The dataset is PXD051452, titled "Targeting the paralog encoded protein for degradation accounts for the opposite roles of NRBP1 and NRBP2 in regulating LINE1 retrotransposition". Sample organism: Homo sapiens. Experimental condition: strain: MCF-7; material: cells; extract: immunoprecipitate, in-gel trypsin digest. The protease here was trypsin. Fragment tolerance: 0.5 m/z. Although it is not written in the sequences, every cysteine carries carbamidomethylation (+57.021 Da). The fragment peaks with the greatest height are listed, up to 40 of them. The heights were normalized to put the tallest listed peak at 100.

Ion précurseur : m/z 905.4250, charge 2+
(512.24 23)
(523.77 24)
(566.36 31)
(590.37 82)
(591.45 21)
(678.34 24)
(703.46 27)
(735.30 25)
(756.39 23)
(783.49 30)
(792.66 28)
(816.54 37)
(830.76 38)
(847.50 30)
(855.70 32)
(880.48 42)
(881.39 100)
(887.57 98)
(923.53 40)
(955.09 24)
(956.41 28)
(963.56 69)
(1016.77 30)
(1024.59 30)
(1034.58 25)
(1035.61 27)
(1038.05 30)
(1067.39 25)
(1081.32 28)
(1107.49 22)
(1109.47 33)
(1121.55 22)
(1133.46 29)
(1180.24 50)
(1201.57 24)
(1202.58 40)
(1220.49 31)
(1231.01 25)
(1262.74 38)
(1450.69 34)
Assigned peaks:
y5 590.37
y8 963.56
b11-H2O 1202.58
y11 1262.74
y7 816.54
b11 1220.49
b8 847.50
y6 703.46
y9 1034.58
b10 1107.49
y5 13C 591.45
Likeliest peptide: TDSDEEVAM[+15.9949]LLDTVQK, good
Chemical formula: C74H124N18O32S | Error: +0.3 ppm | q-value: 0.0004 | Precursor neutral mass: 1808.835 Da | Residues the ladder does not order: T1-E5, E6-V7, D12-K16